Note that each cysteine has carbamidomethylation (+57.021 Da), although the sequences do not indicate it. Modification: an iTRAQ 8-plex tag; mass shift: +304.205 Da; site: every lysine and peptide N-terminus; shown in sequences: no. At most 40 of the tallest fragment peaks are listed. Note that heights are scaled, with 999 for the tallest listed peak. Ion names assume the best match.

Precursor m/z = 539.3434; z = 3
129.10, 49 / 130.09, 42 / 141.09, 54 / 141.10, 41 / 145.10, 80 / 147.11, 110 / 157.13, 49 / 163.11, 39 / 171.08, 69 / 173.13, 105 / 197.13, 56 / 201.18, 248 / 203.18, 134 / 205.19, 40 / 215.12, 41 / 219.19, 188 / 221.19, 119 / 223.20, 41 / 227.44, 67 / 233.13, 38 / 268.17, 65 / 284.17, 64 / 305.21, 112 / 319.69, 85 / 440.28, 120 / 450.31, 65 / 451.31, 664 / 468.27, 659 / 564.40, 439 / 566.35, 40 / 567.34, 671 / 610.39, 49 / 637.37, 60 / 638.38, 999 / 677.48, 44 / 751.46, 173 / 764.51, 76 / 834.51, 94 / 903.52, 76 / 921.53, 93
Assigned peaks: a1 (440.28) | y1 (451.31) | b1 (468.27) | y2 (564.40) | b2 (567.34) | a3 (610.39) | b3 (638.38) | y3 (677.48) | b4 (751.46) | y4 (764.51) | b6-H2O (921.53)
Candidates:
1) YVALTSLLK - 99%
Chemical formula: C62[13C]14H130N16[15N]2O19
Precursor mass error: -5.3 ppm
Share of listed intensity explained: 64%
Precursor neutral mass: 1615.008 Da
Stretches of unproven order: none

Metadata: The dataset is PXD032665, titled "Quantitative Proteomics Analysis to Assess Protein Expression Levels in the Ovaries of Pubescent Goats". The sample is from Capra hircus. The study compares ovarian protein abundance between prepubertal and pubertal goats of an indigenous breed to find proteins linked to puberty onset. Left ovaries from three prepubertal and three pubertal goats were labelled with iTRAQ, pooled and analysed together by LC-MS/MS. The proteins were cleaved with trypsin. These spectra were measured on Q Exactive HF.